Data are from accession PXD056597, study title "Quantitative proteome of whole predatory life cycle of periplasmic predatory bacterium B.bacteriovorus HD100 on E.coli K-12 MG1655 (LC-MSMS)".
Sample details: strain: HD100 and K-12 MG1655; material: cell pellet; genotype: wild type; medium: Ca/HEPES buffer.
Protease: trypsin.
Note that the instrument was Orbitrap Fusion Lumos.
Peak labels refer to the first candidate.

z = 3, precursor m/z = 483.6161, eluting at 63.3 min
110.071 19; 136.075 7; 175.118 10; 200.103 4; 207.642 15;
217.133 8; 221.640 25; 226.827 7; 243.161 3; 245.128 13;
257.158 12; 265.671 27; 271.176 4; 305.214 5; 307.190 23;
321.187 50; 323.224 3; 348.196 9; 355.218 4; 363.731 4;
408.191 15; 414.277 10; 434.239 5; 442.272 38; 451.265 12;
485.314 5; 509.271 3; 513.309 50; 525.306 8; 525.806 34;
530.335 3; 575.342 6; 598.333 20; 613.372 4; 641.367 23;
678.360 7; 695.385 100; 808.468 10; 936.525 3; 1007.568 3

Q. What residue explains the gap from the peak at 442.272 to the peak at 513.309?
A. A residue mass of 71.037, that of alanine (A), matches the observed gap of 71.037.

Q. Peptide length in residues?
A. It contains 9 residues.

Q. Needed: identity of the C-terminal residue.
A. Residue: arginine (R).

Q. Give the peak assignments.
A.
y1 +R: 175.118
y3 +YI: 451.265
y4 +F: 598.333
y5 +P: 695.385
y5²⁺: 348.196
y6 +I: 808.468
y7 +Q: 936.525
y8 +A: 1007.568
b1 +[+304.2071]-H: 442.272
b1²⁺: 221.640
b2 +A: 513.309
b2²⁺: 257.158
b3 +Q: 641.367
b3²⁺: 321.187
y2-NH3: 271.176
y3-NH3: 434.239
y5-NH3: 678.360
a1: 414.277
a2: 485.314
a3: 613.372
int AQ: 200.103
int PF-CO: 217.133
int PF: 245.128
int PFY: 408.191
immonium H: 110.071
immonium Y: 136.075
cleaved tag: 305.214

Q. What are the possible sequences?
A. [+304.2071]-HAQIPFYIR
P(correct): 0.99
Lower-ranked matches: nothing close

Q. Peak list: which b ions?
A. b1, b2 and b3.